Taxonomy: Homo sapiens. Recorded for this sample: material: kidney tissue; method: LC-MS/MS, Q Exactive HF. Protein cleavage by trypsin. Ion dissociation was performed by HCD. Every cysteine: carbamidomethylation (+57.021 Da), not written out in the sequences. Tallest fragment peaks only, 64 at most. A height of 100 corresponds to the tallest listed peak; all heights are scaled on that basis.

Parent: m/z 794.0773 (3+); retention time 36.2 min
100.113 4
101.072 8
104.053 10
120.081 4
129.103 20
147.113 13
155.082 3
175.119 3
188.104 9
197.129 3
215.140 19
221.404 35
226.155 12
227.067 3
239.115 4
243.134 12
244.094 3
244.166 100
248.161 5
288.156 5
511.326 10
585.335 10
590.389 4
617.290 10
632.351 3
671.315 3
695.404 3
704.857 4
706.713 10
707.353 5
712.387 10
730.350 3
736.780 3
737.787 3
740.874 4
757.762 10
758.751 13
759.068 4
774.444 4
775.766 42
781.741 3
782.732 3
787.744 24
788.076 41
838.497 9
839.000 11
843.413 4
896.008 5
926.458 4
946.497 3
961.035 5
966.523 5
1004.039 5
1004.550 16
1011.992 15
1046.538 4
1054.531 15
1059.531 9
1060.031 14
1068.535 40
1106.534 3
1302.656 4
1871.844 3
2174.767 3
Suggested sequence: EDQSEDKKRPSLPSSPSPGLPK selected as M+1
Chance of being right: 0.90
Other contenders: none in contention
Modified residues: none | Formula: C101H167N29O37 | Monoisotopic mass: 2378.2078 Da | Share of listed intensity explained: 58% | Species: Homo sapiens | Neutral mass: 2379.210 Da (M+1 peak)
Ions assigned:
100.113 4 none
101.072 8 immonium Q
104.053 10 none
120.081 4 none
129.103 20 y1-H2O
147.113 13 y1
155.082 3 internal-PG
175.119 3 none
188.104 9 none
197.129 3 none
215.140 19 none
221.404 35 none
226.155 12 y2-H2O
227.067 3 b2-H2O
239.115 4 none
243.134 12 none
244.094 3 internal-DQ
244.166 100 y2
248.161 5 none
288.156 5 none
511.326 10 y5
585.335 10 none
590.389 4 none
617.290 10 none
632.351 3 y13^2
671.315 3 none
695.404 3 y7
704.857 4 none
706.713 10 none
707.353 5 b12^2
712.387 10 y20^3
730.350 3 none
736.780 3 none
737.787 3 none
740.874 4 none
757.762 10 none
758.751 13 none
759.068 4 none
774.444 4 y15^2
775.766 42 none
781.741 3 none
782.732 3 none
787.744 24 prec-H2O^3
788.076 41 prec-NH3^3
838.497 9 y16^2
839.000 11 y16^2 13C
843.413 4 none
896.008 5 y17^2
926.458 4 none
946.497 3 none
961.035 5 none
966.523 5 y10
1004.039 5 y19^2
1004.550 16 y19^2 13C
1011.992 15 b19^2
1046.538 4 none
1054.531 15 none
1059.531 9 b20-H2O^2
1060.031 14 b20-NH3^2
1068.535 40 b20^2
1106.534 3 none
1302.656 4 none
1871.844 3 none
2174.767 3 none